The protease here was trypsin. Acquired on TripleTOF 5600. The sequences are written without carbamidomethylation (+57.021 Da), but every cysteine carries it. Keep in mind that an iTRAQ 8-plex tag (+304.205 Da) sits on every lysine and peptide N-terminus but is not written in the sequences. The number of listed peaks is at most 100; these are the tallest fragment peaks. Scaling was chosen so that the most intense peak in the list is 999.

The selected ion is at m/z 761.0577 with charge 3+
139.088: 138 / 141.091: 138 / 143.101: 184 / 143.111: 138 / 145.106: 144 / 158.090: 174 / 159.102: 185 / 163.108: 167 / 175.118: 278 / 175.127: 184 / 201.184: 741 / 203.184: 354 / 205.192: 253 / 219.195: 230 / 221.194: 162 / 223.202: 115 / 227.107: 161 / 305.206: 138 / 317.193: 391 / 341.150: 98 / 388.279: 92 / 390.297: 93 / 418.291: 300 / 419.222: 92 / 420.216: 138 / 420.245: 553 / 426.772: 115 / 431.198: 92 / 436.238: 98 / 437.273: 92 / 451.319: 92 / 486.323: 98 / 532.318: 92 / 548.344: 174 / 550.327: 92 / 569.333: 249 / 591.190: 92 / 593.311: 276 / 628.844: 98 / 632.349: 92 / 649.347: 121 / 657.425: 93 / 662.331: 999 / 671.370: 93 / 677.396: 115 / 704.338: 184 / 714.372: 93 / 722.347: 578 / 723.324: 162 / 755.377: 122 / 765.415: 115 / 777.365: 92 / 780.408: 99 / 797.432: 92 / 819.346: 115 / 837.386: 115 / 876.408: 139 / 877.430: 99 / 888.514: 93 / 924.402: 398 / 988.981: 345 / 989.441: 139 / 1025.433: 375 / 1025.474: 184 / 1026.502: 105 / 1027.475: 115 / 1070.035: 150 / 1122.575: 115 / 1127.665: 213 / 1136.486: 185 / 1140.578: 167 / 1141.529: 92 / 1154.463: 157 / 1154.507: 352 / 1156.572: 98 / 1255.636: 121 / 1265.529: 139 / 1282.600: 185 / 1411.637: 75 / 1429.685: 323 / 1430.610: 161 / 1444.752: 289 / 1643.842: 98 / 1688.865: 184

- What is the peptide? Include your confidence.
  DKFQETSDEFEAAR [0.99]

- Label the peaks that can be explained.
  y1-NH3 158.090; y3++ 159.102; y1 175.118; y3 317.193; b1 420.245; b2++ 426.772; y5 593.311; y6-H2O 704.338; b7-NH3++ 714.372; y6 722.347; precursor-NH3+++ 755.377; b8++ 780.408; y7 837.386; y8 924.402; y9 1025.433; b4 1127.665; y10-H2O 1136.486; y10 1154.507; y11-NH3 1265.529; y12-H2O 1411.637; b9 1688.865

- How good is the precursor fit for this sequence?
  The mass error is +1.3 ppm, as the calculated m/z is 761.0567.